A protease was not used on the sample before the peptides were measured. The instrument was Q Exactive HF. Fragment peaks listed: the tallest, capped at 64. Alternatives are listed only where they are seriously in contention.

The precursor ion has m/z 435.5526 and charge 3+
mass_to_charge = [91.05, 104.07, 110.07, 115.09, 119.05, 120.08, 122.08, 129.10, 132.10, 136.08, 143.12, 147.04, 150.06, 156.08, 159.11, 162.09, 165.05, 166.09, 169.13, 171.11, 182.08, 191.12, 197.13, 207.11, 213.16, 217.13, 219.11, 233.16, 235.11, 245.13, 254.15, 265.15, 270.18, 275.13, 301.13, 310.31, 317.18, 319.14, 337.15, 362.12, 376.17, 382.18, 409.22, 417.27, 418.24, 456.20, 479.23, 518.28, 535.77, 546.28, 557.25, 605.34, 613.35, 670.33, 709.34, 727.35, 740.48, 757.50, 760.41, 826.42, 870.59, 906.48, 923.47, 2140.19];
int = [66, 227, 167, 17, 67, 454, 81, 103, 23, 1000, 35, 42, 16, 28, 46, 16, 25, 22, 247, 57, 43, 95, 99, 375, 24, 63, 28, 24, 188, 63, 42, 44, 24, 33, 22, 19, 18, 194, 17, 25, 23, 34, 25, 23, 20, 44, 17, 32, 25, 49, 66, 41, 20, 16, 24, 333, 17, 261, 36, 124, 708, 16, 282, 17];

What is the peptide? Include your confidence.
YAFPVGLTHHY (confidence 99%)

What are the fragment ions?
immonium H 110.07 | immonium F 120.08 | immonium Y 136.08 | int(GL-CO) 143.12 | int(PV-CO) 169.13 | int(GL) 171.11 | y1 182.08 | int(AF-CO) 191.12 | int(PV) 197.13 | a2 207.11 | int(FP-CO) 217.13 | int(AF) 219.11 | b2 235.11 | int(FP) 245.13 | int(PVG) 254.15 | int(VGL) 270.18 | int(HH) 275.13 | y2-H2O 301.13 | y2 319.14 | int(THH) 376.17 | b3 382.18 | int(GLTH) 409.22 | y3 456.20 | b4 479.23 | y9 2+ 535.77 | y4 557.25 | int(PVGLTH) 605.34 | y5 670.33 | y6-H2O 709.34 | y6 727.35 | y7 826.42 | y8 923.47

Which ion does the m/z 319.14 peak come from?
m/z 319.14 is assigned as y2, that is, the last 2 residues (HY), charge 1+.

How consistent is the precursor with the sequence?
Computed m/z 435.5523, giving +0.8 ppm error.

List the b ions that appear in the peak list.
b2, b3 and b4.